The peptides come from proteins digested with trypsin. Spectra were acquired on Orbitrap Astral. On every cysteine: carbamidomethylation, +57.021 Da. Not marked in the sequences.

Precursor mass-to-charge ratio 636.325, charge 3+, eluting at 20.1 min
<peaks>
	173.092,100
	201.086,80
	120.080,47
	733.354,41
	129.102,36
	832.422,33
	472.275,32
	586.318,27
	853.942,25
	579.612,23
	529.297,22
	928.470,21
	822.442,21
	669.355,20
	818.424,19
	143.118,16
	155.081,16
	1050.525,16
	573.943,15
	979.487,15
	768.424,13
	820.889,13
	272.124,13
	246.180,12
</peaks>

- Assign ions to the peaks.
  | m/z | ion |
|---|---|
| 246.180 | y2 |
| 472.275 | y4 |
| 586.318 | y5 |
| 733.354 | y6 |
| 832.422 | y7 |
| 979.487 | y8 |
| 1050.525 | y9 |
| 818.424 | y14^2 |
| 853.942 | y15^2 |
| 201.086 | b2 |
| 272.124 | b3 |
| 928.470 | b9 |
| 129.102 | y1-18 |
| 669.355 | y6-64 |
| 768.424 | y7-64 |
| 173.092 | a2 |
| 120.080 | imm(F) |

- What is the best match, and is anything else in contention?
  AEASLKEQAFVM[Oxidation]NPEVK (99%)